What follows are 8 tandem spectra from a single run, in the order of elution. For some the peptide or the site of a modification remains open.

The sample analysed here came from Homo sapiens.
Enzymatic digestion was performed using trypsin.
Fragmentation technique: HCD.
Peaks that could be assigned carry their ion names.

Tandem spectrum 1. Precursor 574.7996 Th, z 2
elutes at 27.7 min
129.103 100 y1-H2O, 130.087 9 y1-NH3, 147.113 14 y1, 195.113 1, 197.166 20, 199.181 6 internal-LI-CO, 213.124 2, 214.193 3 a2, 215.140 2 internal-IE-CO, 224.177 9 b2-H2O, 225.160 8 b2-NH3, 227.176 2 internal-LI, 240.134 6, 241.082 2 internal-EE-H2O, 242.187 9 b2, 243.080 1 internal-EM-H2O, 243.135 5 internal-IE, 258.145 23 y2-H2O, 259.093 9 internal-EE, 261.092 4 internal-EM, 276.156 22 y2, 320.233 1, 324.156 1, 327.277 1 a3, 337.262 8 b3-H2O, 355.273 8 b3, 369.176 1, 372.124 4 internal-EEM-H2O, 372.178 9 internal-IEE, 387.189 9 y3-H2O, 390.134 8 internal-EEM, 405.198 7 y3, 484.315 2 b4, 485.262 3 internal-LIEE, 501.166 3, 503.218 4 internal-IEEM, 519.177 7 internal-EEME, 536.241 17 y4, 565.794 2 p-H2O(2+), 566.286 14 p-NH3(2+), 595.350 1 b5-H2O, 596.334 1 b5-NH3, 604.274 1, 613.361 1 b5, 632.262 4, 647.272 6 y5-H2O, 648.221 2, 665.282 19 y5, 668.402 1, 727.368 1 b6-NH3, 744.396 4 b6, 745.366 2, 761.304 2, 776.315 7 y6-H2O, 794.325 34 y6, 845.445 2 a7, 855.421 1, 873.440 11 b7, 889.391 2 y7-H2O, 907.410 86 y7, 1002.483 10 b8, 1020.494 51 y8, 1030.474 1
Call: KLIEEMEEK (0.99)
Matched intensity: 92% | Neutral mass: 1147.585 Da | Order taken from the database: none

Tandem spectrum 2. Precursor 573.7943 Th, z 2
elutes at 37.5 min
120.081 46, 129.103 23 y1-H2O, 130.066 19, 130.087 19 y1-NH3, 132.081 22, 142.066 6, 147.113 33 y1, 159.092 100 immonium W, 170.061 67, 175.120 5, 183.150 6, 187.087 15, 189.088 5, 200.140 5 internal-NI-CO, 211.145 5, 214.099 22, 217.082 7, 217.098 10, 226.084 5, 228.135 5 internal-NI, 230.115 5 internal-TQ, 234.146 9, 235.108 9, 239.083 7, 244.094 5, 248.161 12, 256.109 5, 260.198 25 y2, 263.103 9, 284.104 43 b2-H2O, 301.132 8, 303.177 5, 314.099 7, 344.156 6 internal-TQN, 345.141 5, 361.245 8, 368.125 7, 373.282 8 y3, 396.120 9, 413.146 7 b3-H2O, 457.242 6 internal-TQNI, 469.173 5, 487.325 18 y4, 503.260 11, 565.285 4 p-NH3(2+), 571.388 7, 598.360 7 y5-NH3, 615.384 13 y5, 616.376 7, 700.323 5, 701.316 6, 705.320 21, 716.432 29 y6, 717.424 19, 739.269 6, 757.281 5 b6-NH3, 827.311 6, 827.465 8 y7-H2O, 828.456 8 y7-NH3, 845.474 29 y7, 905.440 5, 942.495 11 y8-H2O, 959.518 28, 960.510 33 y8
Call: WN[+0.9840]ETQNILK (0.50); WNETQNILK picked at isotope +1 (0.45)
Neutral mass: 1145.574 Da

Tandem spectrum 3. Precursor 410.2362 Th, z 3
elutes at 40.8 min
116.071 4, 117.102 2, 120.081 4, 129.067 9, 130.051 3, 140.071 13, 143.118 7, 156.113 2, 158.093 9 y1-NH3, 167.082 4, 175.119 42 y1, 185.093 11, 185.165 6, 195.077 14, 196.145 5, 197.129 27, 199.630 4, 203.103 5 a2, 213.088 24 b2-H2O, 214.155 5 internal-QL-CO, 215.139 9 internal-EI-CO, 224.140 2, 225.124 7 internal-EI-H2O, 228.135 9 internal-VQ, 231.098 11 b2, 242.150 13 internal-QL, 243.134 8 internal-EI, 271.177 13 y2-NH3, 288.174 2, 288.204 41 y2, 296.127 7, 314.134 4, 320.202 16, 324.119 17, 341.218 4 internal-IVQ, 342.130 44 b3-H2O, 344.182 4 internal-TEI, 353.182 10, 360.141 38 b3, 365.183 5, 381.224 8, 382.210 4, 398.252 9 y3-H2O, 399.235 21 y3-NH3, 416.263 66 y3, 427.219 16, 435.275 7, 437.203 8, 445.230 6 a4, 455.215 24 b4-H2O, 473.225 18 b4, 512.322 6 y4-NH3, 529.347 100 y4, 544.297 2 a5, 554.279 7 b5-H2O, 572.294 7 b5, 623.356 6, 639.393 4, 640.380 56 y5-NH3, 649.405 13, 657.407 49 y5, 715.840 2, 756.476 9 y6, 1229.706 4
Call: ETEIVQLQIR (0.99)
Matched intensity: 73% | Neutral mass: 1227.687 Da | Order taken from the database: E1-T2

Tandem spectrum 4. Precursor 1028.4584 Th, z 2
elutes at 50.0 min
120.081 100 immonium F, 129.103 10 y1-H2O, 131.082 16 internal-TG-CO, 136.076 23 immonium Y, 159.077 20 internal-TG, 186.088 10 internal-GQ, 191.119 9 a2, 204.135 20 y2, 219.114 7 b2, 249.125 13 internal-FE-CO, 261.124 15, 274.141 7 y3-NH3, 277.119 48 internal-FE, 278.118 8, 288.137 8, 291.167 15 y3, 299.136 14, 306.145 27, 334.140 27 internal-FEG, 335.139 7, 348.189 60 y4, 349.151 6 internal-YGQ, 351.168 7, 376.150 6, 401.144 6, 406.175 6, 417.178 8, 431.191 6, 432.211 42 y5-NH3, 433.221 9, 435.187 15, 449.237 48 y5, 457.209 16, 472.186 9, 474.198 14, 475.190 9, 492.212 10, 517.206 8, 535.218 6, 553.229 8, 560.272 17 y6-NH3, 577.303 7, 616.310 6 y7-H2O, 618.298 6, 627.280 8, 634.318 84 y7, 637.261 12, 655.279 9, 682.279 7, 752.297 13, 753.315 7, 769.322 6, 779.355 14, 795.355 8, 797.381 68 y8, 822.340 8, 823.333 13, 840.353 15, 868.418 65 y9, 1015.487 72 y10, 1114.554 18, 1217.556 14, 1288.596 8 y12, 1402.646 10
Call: AFEGFN[+0.9840]TC[+57.0215]LFAYGQTGSGK (0.85)
Matched intensity: 67% | Neutral mass: 2054.902 Da | Order taken from the database: A1-F2, E3-T7, C8-L9, G13-Q14, G18-K19

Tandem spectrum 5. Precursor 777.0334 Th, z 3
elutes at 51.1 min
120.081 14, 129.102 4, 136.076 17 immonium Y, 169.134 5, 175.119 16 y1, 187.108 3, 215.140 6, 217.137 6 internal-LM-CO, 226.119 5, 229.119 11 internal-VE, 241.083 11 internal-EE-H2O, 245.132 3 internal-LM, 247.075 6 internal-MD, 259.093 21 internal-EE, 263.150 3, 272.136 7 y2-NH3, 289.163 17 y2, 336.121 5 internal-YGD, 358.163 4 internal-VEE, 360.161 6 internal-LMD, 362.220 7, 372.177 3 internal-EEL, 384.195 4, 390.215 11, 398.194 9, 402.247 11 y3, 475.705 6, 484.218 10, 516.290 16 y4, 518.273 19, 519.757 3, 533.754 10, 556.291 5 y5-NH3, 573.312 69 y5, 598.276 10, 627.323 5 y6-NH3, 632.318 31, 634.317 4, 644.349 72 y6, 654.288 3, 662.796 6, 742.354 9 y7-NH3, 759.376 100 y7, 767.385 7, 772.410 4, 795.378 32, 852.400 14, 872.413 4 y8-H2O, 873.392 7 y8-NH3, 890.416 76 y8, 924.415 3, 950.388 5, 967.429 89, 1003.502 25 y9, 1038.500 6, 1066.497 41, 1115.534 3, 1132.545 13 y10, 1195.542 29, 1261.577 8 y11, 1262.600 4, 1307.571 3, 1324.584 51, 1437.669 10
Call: [+42.0106]-HLVQNYGDVEELMDAGNINR (0.90)
Matched intensity: 54% | Neutral mass: 2328.078 Da | Order taken from the database: H1-V9

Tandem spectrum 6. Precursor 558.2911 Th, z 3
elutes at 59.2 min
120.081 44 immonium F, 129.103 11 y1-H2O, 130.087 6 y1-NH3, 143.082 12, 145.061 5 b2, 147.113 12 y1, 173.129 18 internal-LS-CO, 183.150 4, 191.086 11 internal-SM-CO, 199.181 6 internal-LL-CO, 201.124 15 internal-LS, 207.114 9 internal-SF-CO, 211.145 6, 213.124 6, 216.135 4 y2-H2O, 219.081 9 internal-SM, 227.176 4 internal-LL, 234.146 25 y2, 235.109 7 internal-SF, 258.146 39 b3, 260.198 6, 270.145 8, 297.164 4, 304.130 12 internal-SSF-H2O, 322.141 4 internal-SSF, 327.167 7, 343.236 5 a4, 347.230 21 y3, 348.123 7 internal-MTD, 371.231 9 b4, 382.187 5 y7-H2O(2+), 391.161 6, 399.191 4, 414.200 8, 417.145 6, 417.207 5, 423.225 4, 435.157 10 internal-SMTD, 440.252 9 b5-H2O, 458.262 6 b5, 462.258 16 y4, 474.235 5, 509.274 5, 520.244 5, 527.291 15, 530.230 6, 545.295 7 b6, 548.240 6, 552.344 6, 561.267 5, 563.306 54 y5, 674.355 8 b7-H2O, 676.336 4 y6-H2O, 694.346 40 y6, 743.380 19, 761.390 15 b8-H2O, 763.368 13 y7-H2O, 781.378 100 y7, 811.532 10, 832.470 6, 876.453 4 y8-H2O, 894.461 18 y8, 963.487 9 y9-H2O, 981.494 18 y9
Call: SGLLSSFSLSMTDLSK (0.99)
Matched intensity: 78% | Neutral mass: 1671.851 Da | Order taken from the database: S1-G2

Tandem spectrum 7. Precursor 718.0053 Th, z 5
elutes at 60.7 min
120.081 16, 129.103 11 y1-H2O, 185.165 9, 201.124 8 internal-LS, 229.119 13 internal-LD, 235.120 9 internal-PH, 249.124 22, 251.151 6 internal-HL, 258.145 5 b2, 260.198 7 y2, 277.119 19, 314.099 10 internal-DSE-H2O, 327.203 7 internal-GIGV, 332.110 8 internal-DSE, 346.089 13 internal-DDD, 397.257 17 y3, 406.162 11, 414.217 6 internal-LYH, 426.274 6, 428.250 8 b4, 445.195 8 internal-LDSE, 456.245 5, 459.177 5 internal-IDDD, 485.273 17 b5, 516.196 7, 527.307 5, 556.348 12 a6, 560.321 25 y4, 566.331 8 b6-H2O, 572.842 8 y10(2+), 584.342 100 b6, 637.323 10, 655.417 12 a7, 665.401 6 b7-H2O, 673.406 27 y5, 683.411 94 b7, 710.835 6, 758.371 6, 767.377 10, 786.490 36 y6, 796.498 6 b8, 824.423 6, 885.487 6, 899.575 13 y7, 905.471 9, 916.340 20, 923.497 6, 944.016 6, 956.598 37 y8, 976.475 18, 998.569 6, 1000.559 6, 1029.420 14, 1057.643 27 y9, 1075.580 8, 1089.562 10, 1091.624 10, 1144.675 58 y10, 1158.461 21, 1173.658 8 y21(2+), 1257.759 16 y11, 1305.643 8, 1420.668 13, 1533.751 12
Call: KEGIGVVLDSELPHLIGIDDDLLSTGIILYHLK (0.99)
Matched intensity: 68% | Neutral mass: 3584.990 Da | Order taken from the database: K1-E2, G3-I4, D9-L12, P13-L22, L32-K33

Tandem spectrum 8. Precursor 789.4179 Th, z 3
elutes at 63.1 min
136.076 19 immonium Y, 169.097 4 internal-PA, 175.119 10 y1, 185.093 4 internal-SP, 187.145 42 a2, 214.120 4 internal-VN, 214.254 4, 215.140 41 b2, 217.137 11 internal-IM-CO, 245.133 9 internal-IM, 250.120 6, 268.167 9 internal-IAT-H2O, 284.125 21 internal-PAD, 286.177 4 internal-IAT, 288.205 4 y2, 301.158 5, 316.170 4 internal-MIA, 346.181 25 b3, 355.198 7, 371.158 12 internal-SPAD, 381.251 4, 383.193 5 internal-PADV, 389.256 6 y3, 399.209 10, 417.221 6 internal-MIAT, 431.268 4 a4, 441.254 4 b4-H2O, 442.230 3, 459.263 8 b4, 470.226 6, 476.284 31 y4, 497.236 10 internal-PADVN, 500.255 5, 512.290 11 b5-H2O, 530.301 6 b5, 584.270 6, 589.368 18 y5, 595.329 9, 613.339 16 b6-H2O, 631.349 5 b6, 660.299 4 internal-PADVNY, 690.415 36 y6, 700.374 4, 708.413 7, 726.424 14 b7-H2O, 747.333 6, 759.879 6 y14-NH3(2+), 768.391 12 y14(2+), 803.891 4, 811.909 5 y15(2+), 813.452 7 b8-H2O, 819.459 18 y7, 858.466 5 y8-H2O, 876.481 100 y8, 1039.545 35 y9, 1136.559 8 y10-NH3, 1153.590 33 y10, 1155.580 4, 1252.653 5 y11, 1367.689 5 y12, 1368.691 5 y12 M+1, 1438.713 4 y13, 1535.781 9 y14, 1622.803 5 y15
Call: TIMIATISPADVNYGETLSTLR (0.99)
Matched intensity: 88% | Neutral mass: 2365.232 Da | Order taken from the database: T1-I2